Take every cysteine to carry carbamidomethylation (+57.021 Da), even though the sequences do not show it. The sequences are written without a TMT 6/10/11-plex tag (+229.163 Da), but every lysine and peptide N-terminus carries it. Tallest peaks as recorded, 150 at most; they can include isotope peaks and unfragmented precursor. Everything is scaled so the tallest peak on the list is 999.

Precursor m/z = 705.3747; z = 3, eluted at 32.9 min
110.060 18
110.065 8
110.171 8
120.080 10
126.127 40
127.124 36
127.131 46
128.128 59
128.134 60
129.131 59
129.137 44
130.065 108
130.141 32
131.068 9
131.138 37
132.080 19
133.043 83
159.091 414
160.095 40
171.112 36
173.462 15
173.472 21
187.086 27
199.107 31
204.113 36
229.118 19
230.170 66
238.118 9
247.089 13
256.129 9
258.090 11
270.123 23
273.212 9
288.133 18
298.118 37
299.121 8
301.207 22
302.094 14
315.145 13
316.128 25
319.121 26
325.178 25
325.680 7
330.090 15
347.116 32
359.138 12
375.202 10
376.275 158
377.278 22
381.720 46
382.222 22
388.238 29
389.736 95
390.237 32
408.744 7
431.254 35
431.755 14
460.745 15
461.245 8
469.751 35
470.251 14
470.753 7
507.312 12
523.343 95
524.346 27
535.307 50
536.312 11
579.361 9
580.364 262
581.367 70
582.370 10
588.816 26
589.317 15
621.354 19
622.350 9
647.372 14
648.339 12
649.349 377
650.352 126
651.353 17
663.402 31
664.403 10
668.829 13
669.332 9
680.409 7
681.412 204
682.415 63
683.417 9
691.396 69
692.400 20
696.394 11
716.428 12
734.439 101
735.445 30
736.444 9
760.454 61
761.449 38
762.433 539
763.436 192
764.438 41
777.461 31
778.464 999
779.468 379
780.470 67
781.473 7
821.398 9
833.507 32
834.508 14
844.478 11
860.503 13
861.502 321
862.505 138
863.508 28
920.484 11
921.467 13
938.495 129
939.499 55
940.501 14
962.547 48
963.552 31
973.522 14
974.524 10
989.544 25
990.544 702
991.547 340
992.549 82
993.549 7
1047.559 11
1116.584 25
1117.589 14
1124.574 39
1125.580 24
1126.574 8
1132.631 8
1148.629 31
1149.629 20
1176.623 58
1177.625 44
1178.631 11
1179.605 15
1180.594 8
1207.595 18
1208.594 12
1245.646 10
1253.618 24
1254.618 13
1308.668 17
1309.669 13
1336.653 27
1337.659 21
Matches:
1. ASFNLVEWCPTGFK: high
PTMs: only the fixed ones | Error: -2.3 ppm | Matched intensity: 89% | Backbone bonds with an ion: 13 of 13 | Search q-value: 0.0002 | Protein's organism: Chaetomium thermophilum | Neutral mass: 2113.102 Da | Order taken from the database: none
Peak labels:
120.080,F immonium
126.127,tag reporter
127.124,tag reporter
127.131,tag reporter
128.128,tag reporter
128.134,tag reporter
129.131,tag reporter
129.137,tag reporter
130.141,tag reporter
131.138,tag reporter
133.043,C(cam) immonium
159.091,W immonium
160.095,W immonium iso1
171.112,int(PT-28)
199.107,int(PT)
229.118,int(VE)
230.170,cleaved tag
238.118,int(PTG-18)
256.129,int(PTG)
258.090,int(CP)
273.212,a1
288.133,int(EW-28)
298.118,int(EW-18)
299.121,int(EW-18) iso1
301.207,b1
316.128,int(EW)
319.121,int(WC-28)
347.116,int(WC)
359.138,int(CPT)
375.202,int(FNL)
376.275,y1
377.278,y1 iso1
388.238,b2
389.736,y5^2+
390.237,y5^2+ iso1
460.745,y6-18^2+
461.245,y6-18^2+ iso1
469.751,y6^2+
470.251,y6^2+ iso1
470.753,y6^2+ iso2
507.312,a3
523.343,y2
524.346,y2 iso1
535.307,b3
536.312,b3 iso1
580.364,y3
581.367,y3 iso1
582.370,y3 iso2
621.354,a4
649.349,b4
650.352,b4 iso1
651.353,b4 iso2
663.402,y4-18
664.403,y4-18 iso1
681.412,y4
682.415,y4 iso1
683.417,y4 iso2
734.439,a5
735.445,a5 iso1
736.444,a5 iso2
760.454,y5-18
762.433,b5
763.436,b5 iso1
764.438,b5 iso2
778.464,y5
779.468,y5 iso1
780.470,y5 iso2
781.473,y5 iso3
833.507,a6
834.508,a6 iso1
844.478,b6-17
861.502,b6
862.505,b6 iso1
863.508,b6 iso2
920.484,y6-18
921.467,y6-17
938.495,y6
939.499,y6 iso1
940.501,y6 iso2
962.547,a7
963.552,a7 iso1
973.522,b7-17
974.524,b7-17 iso1
990.544,b7
991.547,b7 iso1
992.549,b7 iso2
993.549,b7 iso3
1124.574,y7
1125.580,y7 iso1
1126.574,y7 iso2
1148.629,a8
1149.629,a8 iso1
1176.623,b8
1177.625,b8 iso1
1178.631,b8 iso2
1253.618,y8
1254.618,y8 iso1
1336.653,b9
1337.659,b9 iso1

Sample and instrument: The sample analysed here came from Thermochaetoides thermophila. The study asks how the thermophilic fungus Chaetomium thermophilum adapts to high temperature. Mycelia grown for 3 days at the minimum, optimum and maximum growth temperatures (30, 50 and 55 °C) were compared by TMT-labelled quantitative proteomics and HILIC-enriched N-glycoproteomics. Mycelium ground in liquid nitrogen, phenol extraction, trypsin digestion, TMT-10plex labelling, high-pH reversed-phase fractionation; HILIC glycopeptide enrichment with PNGase F deglycosylation; nanoLC-MS/MS data-dependent acquisition on Orbitrap. Sample conditions: strain: CGMCC 3.17990; material: mycelium; medium: CCM medium; time: 3 days growth; temperature: 30, 50 and 55 °C mixed in one TMT set; fraction: 3. For digestion, trypsin was used. Instrument = Q Exactive Plus; fragmentation = HCD.